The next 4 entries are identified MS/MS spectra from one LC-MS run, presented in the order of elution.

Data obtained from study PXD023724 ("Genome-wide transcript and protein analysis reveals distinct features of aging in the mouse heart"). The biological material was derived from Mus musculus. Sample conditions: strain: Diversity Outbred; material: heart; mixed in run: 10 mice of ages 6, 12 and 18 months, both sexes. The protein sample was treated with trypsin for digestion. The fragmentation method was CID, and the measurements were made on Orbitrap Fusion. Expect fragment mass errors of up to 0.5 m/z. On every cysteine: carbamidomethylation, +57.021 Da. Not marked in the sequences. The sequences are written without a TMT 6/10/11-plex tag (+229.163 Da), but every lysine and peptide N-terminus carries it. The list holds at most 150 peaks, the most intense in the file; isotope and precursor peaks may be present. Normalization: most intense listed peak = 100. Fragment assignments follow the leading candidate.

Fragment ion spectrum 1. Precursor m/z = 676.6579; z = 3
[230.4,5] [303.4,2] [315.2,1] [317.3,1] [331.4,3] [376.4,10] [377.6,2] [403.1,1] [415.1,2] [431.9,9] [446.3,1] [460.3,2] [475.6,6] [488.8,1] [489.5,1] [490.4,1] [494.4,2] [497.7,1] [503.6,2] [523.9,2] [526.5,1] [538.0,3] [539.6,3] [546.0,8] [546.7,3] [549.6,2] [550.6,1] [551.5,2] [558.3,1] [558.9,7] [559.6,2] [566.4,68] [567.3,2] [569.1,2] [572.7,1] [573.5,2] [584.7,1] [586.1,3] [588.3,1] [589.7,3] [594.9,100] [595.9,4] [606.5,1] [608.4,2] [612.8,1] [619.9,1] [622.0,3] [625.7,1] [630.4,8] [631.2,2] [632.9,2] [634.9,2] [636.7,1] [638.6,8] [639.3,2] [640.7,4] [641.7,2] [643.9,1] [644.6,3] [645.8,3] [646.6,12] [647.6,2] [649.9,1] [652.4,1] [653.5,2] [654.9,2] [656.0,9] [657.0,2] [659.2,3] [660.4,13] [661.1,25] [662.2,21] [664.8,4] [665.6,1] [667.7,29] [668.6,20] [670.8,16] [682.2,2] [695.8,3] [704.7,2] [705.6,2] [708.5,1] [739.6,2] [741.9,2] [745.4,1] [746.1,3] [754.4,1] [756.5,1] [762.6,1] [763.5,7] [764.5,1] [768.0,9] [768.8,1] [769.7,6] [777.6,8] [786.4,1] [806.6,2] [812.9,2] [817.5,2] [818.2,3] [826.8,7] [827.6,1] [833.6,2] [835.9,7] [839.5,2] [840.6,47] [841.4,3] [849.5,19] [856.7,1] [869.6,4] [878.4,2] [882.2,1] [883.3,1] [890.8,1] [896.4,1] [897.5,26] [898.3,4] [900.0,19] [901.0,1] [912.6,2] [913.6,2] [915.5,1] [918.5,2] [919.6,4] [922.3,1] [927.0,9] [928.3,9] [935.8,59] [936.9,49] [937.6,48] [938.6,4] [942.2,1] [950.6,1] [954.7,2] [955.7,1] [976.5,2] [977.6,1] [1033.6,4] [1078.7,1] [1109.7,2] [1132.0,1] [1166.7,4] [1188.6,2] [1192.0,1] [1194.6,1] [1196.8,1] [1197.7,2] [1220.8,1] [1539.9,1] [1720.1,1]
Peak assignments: y1 +K = 376.4, y3 +YV = 638.6, y5 +AM = 840.6, y7^2+ +PD[+21.9819] = 538.0, y8^2+ +G = 566.4, y11^2+ +GCE = 739.6, y12^2+ +G = 768.0, y13^2+ +Y = 849.5, b1 +T = 331.4, b2 +Y = 494.4, b3 +G = 551.5, b4 +G = 608.4, b6 +CE = 897.5, b9^2+ +GPD[+21.9819] = 594.9, b10^2+ +A = 630.4, b11^2+ +M = 695.8, b12^2+ +Y = 777.6, b8-H2O = 1033.6, precursor-H2O^3+ = 670.8, y1 isotope = 377.6, y5 isotope = 841.4, b6 isotope = 898.3
Likeliest peptide: TYGGCEGPDAMYVK and a sodium ion in place of a proton (+21.982 Da), position not fixed by the fragments
P(correct): 90%

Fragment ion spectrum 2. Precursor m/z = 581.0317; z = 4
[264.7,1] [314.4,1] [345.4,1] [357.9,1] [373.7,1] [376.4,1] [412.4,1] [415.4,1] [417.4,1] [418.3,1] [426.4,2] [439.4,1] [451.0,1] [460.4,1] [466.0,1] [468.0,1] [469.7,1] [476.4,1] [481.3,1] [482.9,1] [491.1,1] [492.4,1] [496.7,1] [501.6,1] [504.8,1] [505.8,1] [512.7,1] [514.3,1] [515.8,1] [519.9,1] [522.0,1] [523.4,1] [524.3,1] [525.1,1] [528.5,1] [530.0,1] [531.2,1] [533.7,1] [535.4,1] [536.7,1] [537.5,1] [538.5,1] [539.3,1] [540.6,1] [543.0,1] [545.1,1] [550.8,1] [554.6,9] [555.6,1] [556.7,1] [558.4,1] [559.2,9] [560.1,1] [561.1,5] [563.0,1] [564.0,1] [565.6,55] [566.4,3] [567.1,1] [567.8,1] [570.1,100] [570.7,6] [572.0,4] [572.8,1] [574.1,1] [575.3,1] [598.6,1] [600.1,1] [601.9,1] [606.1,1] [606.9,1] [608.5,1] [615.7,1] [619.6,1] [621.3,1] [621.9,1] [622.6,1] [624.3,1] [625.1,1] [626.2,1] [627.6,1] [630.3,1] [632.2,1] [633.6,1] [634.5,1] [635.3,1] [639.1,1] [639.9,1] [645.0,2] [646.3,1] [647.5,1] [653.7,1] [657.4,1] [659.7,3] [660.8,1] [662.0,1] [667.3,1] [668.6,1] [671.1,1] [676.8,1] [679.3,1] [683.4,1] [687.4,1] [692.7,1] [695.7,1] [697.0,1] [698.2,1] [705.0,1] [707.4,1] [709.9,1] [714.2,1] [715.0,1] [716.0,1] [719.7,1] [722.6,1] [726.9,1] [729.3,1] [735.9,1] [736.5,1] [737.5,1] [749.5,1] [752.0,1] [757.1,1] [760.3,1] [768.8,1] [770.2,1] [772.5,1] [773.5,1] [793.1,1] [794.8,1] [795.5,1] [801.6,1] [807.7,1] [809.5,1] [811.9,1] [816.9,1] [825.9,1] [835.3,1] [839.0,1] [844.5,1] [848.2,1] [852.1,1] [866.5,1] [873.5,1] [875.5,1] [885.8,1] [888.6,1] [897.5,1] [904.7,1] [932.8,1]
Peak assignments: b8^2+ = 559.2, y15^3+ or y10-H2O^2+ = 565.6
Likeliest peptide: NALVSHLDGTTPVCEDIGR + a calcium ion in place of two protons (+37.947 Da) (site open)
P(correct): 90%

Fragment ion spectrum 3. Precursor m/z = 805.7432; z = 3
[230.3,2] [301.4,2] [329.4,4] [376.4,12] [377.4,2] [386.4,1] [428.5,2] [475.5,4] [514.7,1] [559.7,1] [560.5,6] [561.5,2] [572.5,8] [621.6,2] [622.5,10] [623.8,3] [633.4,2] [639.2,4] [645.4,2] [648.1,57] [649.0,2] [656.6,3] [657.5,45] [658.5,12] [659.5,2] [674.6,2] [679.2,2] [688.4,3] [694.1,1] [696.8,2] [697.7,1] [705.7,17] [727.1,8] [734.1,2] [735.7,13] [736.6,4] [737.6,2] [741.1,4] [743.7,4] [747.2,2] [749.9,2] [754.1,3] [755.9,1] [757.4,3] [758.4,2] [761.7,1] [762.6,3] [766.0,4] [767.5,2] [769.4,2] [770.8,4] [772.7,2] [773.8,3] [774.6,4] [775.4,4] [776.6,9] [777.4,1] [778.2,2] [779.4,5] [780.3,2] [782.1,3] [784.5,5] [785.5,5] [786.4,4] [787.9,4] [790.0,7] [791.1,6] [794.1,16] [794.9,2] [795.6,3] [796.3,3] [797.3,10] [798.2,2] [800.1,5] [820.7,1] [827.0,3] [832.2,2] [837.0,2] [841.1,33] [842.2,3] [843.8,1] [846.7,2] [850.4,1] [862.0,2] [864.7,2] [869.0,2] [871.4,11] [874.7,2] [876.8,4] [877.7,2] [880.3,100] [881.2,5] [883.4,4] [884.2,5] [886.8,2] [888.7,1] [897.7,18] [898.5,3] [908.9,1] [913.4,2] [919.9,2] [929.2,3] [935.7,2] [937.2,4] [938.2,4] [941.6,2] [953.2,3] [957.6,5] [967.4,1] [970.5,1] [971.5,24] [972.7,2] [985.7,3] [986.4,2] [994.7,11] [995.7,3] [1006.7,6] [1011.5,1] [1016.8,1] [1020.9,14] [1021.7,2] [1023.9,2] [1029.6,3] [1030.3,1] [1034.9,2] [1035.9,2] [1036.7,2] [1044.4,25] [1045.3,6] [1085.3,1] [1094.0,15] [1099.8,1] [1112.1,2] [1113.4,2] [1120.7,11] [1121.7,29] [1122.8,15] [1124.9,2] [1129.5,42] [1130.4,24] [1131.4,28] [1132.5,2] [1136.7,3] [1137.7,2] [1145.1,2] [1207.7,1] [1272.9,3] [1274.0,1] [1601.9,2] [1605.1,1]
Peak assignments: y1 +K = 376.4, y2 +V = 475.5, y3 +F = 622.5, y4 +L = 735.7, y5 +E[+21.9819] = 886.8, y6 +A = 957.6, y7 +Y = 1120.7, y9^2+ +SS = 648.1, y10^2+ +D = 705.7, y13^2+ +YGE = 880.3, y15^2+ +ND = 994.7, y16^2+ +V = 1044.4, b1 +V = 329.4, b4 +VND = 657.5, b7 +YGE = 1006.7, b8 +D = 1121.7, b13^2+ = 841.1, b14^2+ +L = 897.7, b16^2+ +FV = 1020.9, a1 = 301.4, y1 isotope = 377.4, b4 isotope = 658.5, y4 isotope = 736.6, b8 isotope = 1122.8
Likeliest peptide: VVNDYGEDSSYAELFVK with a sodium ion in place of a proton (+21.982 Da); the site is not settled
P(correct): 90%

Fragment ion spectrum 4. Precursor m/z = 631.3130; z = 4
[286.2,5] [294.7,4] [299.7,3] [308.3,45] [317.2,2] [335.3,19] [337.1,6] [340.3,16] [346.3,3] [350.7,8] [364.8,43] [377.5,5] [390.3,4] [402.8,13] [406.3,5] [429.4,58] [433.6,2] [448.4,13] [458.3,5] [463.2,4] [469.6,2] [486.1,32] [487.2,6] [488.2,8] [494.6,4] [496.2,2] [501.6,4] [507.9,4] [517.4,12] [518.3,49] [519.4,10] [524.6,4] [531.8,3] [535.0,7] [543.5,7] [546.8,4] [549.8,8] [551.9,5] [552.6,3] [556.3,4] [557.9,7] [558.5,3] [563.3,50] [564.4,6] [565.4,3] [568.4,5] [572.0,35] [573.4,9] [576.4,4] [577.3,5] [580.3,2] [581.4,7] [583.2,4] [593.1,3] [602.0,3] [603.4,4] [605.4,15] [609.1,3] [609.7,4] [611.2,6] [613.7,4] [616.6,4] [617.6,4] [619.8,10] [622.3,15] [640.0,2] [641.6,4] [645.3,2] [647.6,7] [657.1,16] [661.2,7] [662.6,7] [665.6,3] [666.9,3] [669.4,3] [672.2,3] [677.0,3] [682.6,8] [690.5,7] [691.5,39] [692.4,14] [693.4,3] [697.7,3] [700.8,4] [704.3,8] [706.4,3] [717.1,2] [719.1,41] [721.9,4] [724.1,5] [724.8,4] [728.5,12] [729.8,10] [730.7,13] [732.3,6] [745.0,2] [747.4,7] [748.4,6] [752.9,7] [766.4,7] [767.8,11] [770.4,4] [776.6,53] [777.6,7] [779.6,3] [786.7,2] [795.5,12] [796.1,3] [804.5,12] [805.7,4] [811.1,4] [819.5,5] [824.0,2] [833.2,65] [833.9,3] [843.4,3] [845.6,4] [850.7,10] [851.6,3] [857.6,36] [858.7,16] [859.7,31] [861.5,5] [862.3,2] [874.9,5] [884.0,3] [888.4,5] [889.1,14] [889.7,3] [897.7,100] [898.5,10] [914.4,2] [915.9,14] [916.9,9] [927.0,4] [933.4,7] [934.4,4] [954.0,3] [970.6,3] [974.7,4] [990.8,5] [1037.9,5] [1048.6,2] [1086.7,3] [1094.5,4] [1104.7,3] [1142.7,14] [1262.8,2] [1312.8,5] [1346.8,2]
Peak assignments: y2 +CR = 335.3, y3 +L = 448.4, y4 +D = 563.3, y5 +Q = 691.5, y6 +L = 804.5, y6^2+ = 402.8, y9^2+ +FEE = 605.4, y12^2+ +GLG = 719.1, y13^2+ +D = 776.6, y14^2+ +L = 833.2, y15^2+ +E = 897.7, b1 +C = 390.3, b2 +Q = 518.3, b3^2+ +P = 308.3, b4 +L = 728.5, b4^2+ = 364.8, b5 +E = 857.6, b5^2+ = 429.4, b6 +L = 970.6, b6^2+ = 486.1, b8 +DG = 1142.7, b8^2+ = 572.0, b10 +LG = 1312.8, b10^2+ = 657.1, b11^2+ +F = 730.7, b13^2+ +EE = 859.7, b14^2+ +L = 915.9, b13-H2O^2+ = 850.7, b2 isotope = 519.4, y4 isotope = 564.4, y5 isotope = 692.4, y6 isotope = 805.7, b5 isotope = 858.7
Likeliest peptide: CQPLELDGLGFEELQDLCR at M+1
P(correct): 99%
Elemental formula: C105[13C]4H174N27[15N]O36S2
Stretches of unproven order: L9-G10, C18-R19